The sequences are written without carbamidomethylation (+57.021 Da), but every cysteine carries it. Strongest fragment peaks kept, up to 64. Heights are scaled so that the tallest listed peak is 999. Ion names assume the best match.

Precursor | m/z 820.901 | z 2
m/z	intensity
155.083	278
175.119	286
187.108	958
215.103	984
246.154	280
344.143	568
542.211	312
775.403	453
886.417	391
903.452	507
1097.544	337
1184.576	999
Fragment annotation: 175.119 is y1 +R, 246.154 is y2 +A, 775.403 is y7, 903.452 is y8 +Q, 1097.544 is y10 +GH, 1184.576 is y11 +S, 215.103 is b2 +DV, 344.143 is b3 +E, 886.417 is y8-NH3, 187.108 is a2
Best hit: DVELSGHQATDEIAR - 99%
Chemical formula: C67H109N21O27 | Monoisotopic mass: 1639.7802 Da | Explained intensity: 91% | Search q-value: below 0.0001 | Measured neutral mass: 1639.787 Da

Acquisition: Sample species: Microbacterium sp. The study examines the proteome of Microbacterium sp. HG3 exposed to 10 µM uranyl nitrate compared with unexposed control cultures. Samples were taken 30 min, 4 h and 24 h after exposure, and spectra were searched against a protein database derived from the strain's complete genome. Sample conditions: strain: HG3. Proteins were cut into peptides with trypsin. Data acquired on Q Exactive HF.